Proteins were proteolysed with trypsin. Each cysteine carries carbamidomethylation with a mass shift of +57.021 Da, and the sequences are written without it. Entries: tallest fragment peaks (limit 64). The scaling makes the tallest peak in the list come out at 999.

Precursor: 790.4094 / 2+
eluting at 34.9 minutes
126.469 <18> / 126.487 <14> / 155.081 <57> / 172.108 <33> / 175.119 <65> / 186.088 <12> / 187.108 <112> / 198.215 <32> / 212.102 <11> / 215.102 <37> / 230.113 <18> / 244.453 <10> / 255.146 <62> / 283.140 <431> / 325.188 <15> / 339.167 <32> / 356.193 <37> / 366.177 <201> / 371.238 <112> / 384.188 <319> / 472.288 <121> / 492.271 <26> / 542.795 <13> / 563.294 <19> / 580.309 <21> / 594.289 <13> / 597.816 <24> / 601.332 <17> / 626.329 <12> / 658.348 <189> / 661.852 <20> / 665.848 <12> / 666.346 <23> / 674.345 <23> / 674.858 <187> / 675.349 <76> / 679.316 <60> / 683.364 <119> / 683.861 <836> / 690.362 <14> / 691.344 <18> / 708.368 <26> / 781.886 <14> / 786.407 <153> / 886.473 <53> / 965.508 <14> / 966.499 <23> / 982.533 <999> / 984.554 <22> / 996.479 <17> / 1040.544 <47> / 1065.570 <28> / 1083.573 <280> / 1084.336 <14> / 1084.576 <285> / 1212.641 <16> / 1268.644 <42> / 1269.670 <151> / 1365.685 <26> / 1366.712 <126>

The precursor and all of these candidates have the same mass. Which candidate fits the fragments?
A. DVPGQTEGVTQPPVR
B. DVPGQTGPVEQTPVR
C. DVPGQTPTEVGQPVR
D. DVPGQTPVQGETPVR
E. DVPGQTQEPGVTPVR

Answer: D

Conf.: 99%
Ion assignments:
175.119  y1 +R
371.238  y3 +PV
472.288  y4 +T
601.332  y5 +E
658.348  y6 +G
786.407  y7 +Q
982.533  y9 +PV
1083.573  y10 +T
1268.644  y12 +GQ
1365.685  y13 +P
683.364  y13 2+
215.102  b2 +DV
965.508  y9-NH3
1065.570  y10-H2O
597.816  y11-NH3 2+
626.329  y12-NH3 2+
674.345  y13-H2O 2+
674.858  y13-NH3 2+
187.108  a2
781.886  parent-NH3 2+
155.081  int. PG
186.088  int. GQ
212.102  int. QT-H2O
230.113  int. QT
283.140  int. PGQ
325.188  int. PVQ
384.188  int. PGQT
580.309  int. PGQTPV
1084.576  y10 13C